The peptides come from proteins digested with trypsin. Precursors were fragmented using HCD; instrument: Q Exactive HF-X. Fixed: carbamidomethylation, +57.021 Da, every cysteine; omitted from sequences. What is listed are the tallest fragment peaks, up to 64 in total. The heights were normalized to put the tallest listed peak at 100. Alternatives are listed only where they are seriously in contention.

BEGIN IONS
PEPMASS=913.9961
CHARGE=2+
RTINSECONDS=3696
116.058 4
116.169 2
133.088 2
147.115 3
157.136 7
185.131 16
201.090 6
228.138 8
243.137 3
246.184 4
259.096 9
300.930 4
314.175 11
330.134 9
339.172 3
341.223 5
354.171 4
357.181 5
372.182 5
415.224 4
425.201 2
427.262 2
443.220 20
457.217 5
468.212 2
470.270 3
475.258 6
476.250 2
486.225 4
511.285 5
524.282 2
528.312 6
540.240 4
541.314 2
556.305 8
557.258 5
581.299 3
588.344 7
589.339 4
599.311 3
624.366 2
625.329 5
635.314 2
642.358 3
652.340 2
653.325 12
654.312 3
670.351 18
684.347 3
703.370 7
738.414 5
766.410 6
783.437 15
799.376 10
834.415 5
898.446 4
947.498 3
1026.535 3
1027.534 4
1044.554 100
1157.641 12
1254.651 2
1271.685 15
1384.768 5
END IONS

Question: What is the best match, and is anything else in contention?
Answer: {"LAEELNIPLMDLNDVK": 0.99}

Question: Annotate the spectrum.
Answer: 1044.554: y9; 443.220: b4; 670.351: b6; 185.131: b2; 1271.685: y11; 783.437: b7; 653.325: b6-NH3; 1157.641: y10; 314.175: b3; 330.134: int(AEE); 259.096: int(EE); 556.305: b5; 228.138: int(LN); 588.344: y5; 157.136: a2; 703.370: y6; 528.312: a5; 766.410: b7-NH3; 475.258: y4; 201.090: int(AE); 372.182: int(EEL); 834.415: y7; 341.223: int(LNI); 457.217: int(PLMD); 1384.768: y12; 357.181: int(ELN); 1027.534: y9-NH3; 415.224: a4; 486.225: int(EELN); 246.184: y2; 354.171: int(EEL-H2O); 147.115: y1; 470.270: int(ELNI); 642.358: a6; 243.137: int(EL); 947.498: y8; 339.172: int(ELN-H2O); 684.347: int(PLMDLN); 1026.535: y9-H2O; 652.340: b6-H2O; 1254.651: y11-NH3